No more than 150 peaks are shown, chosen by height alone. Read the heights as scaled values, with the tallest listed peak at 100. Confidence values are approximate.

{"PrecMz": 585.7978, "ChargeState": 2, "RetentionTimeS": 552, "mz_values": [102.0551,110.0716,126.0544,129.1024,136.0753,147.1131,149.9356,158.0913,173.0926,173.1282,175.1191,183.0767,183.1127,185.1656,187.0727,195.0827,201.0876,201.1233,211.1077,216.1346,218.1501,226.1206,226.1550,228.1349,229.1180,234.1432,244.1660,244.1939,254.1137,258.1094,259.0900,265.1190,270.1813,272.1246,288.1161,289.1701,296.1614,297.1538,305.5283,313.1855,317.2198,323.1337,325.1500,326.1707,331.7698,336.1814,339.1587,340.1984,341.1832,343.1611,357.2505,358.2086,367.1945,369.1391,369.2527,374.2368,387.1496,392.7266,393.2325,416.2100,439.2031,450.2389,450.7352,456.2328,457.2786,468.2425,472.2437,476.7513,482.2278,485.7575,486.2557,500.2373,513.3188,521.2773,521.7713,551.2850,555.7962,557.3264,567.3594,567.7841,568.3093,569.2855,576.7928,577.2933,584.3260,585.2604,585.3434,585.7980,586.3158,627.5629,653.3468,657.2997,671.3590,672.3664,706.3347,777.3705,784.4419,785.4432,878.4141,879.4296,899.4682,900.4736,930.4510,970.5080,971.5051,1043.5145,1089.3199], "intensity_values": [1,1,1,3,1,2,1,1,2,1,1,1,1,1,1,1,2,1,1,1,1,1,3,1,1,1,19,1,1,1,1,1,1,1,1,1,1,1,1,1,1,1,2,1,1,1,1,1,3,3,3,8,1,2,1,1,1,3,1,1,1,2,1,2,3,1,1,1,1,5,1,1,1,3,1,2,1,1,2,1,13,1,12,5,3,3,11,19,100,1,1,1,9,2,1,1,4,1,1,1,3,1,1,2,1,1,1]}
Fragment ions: 585.7980 is p++, 576.7928 is p-H2O++, 671.3590 is y6, 577.2933 is p-H2O++ isotope, 485.7575 is y9++, 784.4419 is y7, 521.2773 is y10++, 392.7266 is y7++, 899.4682 is y8, 450.2389 is y8++, 970.5080 is y9, 369.1391 is b4-H2O, 173.0926 is a2, 201.0876 is b2, 456.2328 is y4, 672.3664 is y6 isotope, 387.1496 is b4, 486.2557 is y9++ isotope, 900.4736 is y8 isotope, 175.1191 is y1, 336.1814 is y6++, 254.1137 is b3-H2O, 785.4432 is y7 isotope, 183.0767 is b2-H2O, 971.5051 is y9 isotope, 472.2437 is a5, 102.0551 is a1, 258.1094 is AAD internal, 653.3468 is y6-H2O, 110.0716 is immonium H, 476.7513 is y9-H2O++, 158.0913 is y1-NH3, 500.2373 is b5, 272.1246 is b3, 439.2031 is y4-NH3, 482.2278 is b5-H2O
Possible peptides: {"EAADLSKH(+15.99)AGR": 0.70}

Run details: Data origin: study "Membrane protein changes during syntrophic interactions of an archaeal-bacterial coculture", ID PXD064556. The study's record names Nitratidesulfovibrio vulgaris str. Hildenborough and Methanococcus maripaludis S2. Sample details: treatment: monoculture; material: whole cells; medium: CCMA medium, anaerobic, 37 °C; time: stationary phase. Proteins were proteolysed with trypsin. Instrument: Orbitrap Exploris 480, HCD.